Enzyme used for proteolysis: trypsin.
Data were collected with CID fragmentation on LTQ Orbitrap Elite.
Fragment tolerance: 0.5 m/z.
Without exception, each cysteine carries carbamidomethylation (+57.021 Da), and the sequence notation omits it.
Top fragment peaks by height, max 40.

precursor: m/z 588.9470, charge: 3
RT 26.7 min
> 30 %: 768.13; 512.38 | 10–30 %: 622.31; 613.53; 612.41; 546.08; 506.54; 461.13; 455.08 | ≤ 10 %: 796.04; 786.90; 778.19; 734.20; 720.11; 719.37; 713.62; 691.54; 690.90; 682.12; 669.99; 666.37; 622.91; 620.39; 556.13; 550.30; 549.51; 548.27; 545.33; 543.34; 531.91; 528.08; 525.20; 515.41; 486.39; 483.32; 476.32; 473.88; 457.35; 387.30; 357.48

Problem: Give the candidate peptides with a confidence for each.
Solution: ETPGHSGWAETPKPDR (confident)

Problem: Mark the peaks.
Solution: [(387.30, "y3"), (515.41, "y4"), (612.41, "y5"), (357.48, "y6(2+)"), (457.35, "y8(2+)"), (622.31, "y11(2+)"), (690.90, "y12(2+)"), (461.13, "y12(3+)"), (719.37, "y13(2+)"), (768.13, "y14(2+)"), (512.38, "y14(3+)"), (546.08, "y15(3+)"), (666.37, "b7"), (796.04, "b15(2+)")]

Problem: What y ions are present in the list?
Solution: y3, y4, y5, y6, y8, y11, y12, y13, y14 and y15.

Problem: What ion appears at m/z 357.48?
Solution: At m/z 357.48: y6(2+), corresponding to the last 6 residues (TPKPDR), charge 2+.